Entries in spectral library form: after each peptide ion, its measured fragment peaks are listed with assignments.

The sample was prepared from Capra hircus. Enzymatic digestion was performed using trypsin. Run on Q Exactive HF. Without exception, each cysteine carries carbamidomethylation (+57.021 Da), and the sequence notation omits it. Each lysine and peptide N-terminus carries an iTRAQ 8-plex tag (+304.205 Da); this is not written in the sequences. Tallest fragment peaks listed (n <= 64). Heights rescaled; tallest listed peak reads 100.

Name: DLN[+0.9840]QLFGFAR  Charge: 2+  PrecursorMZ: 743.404
101.072	5	immonium Q
110.072	10	?
112.087	5	immonium R-NH3
126.000	4	?
139.086	7	?
141.093	7	?
147.109	10	?
158.093	8	y1-NH3+
163.112	5	?
175.119	36	y1+
182.137	4	?
197.128	5	?
201.183	12	?
203.184	20	?
204.554	3	?
205.098	6	int. FG
205.191	10	?
219.193	5	?
221.194	7	?
227.408	7	?
227.438	8	?
229.129	12	y2-NH3+
244.094	10	int. N[+0.9840]Q
305.206	5	?
352.168	4	?
362.374	3	?
372.198	4	?
376.200	5	y3-NH3+
415.209	4	?
420.236	66	b1+
450.246	9	y4+
464.994	4	?
533.317	14	b2+
580.285	7	y5-NH3+
593.305	4	?
597.312	10	y5+
648.347	27	b3+
710.400	9	y6+
737.437	5	?
776.404	13	b4+
820.455	8	?
821.430	12	y7-NH3+
838.458	100	y7+
864.439	8	?
889.501	5	b5+
935.478	5	?
936.446	4	y8-NH3+
953.481	34	y8+
1066.565	31	y9+
1093.594	4	b7+
1181.610	23	?
1339.691	7	?
Certainty: 0.99

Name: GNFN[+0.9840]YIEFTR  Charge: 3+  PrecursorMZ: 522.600
102.055	4	immonium E
103.055	3	?
112.087	5	immonium R-NH3
130.097	3	?
136.076	100	immonium Y
141.093	4	?
141.103	3	?
143.109	3	?
144.077	4	?
145.101	5	?
147.109	7	?
149.116	3	?
153.108	41	?
158.093	11	y1-NH3+
175.119	32	y1+
201.182	9	?
203.183	6	?
205.097	5	?
205.191	3	?
215.139	9	int. IE-CO
217.097	3	?
219.192	10	?
221.129	5	int. FT-CO
221.194	5	?
223.201	3	?
231.112	6	int. FT-H2O
241.130	3	?
243.135	12	int. IE
249.123	15	int. FT
249.160	8	?
251.103	21	int. N[+0.9840]Y-CO
259.140	19	y2-NH3+
263.103	8	int. FN[+0.9840]
274.119	5	?
276.167	9	y2+
277.119	4	int. EF
279.097	7	int. N[+0.9840]Y
305.208	5	?
360.150	4	?
361.231	3	?
362.230	38	b1+
379.257	3	?
388.197	3	?
406.207	10	y3-NH3+
423.235	33	y3+
431.256	5	?
448.278	18	a2+
451.314	4	?
475.269	3	?
476.273	81	b2+
477.269	7	?
534.268	9	y4-H2O+
535.258	4	y4-NH3+
552.278	57	y4+
595.346	15	a3+
623.341	15	b3+
665.361	51	y5+
721.341	8	b4-NH3+
738.368	28	b4+
828.424	16	y6+
873.435	3	a5+
901.432	4	b5+
926.429	4	y7-NH3+
943.449	11	y7+
Certainty: 0.99